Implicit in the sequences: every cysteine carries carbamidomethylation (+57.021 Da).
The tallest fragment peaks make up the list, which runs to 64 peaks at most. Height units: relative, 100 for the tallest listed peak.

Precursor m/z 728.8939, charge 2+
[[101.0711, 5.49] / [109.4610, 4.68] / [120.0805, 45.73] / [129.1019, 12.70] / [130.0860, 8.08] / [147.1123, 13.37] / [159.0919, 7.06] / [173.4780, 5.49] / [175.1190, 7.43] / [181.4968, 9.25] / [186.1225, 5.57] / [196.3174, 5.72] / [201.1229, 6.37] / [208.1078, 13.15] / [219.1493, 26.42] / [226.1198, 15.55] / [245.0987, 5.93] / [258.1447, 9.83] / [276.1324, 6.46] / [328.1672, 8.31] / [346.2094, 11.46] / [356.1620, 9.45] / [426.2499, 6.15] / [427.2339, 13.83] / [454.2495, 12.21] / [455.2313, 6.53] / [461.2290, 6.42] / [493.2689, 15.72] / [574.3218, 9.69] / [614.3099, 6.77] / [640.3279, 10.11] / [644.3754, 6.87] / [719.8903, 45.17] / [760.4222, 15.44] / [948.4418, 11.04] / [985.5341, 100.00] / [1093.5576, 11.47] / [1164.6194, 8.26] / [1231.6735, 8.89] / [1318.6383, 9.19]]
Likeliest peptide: QPFVPQSVLDAQK
Match confidence: confident
Also possible: none
Modifications: none | Monoisotopic mass: 1455.7722 Da | Precursor mass error: +0.7 ppm | Share of listed intensity explained: 69% | Bond coverage: 6 of 12 | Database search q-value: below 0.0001 | Organism: Toxoplasma gondii | Stretches of unproven order: Q1-P2, F3-V4, P5-Q6, S7-V8, L9-D10, A11-Q12
Peaks accounted for: y9 985.53, immonium F 120.08, prec-H2O²⁺ 719.89, y9²⁺ 493.27, b2 226.12, y7 760.42, y1 147.11, b2-H2O 208.11, y1-H2O 129.10, b4-H2O 454.25, y3 346.21, internal-PQSVLD 640.33, y2-NH3 258.14, y5 574.32, b3-NH3 356.16, y11 1231.67, b11-H2O 1164.62, y1-NH3 130.09, b4-NH3 455.23, a1 101.07

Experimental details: organism=Toxoplasma gondii ME49. Sample details: strain: ME49; extract: in-gel tryptic digest. Proteins were cut into peptides with trypsin. Data were collected on Orbitrap Eclipse.